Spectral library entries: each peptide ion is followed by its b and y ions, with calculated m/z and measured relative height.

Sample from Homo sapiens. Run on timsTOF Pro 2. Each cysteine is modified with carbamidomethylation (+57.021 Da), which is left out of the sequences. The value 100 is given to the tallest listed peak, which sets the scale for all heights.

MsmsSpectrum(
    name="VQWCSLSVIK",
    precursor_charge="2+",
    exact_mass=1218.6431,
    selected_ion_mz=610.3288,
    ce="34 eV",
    mz=np.array([414.214, 446.297, 559.381, 574.244, 646.413, 806.444, 992.523]),
    rel=np.array([100, 34, 38, 33, 56, 30, 37]),
    ann=["b3", "y4", "y5", "b4", "y6", "y7", "y8"]
)

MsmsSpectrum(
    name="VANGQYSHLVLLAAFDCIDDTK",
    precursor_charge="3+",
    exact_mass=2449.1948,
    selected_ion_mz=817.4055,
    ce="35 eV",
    mz=np.array([429.199, 478.214, 485.741, 507.216, 535.275, 591.298, 591.817, 648.359, 683.878, 751.329, 866.356, 1013.424, 1044.515, 1069.542, 1083.530, 1084.462, 1140.552, 1155.499, 1176.070, 1182.627, 1366.748]),
    rel=np.array([62, 76, 100, 88, 60, 25, 61, 60, 34, 72, 45, 45, 22, 62, 12, 96, 68, 40, 46, 30, 60]),
    ann=["b8^2+", "y4", "b9^2+", "y8^2+", "b10^2+", "y5", "b11^2+", "b12^2+", "b13^2+", "y6", "y7", "y8", "b19^2+", "b10", "y19^2+", "y9", "y20^2+", "y10", "y21^2+", "b11", "b13"]
)

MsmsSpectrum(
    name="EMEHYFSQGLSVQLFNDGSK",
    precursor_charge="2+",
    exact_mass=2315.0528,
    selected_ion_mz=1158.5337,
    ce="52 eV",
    mz=np.array([291.166, 406.193, 667.305, 690.255, 780.389, 837.324, 1007.516]),
    rel=np.array([78, 100, 60, 44, 47, 66, 24]),
    ann=["y3", "y4", "y6", "b5", "y7", "b6", "y9"]
)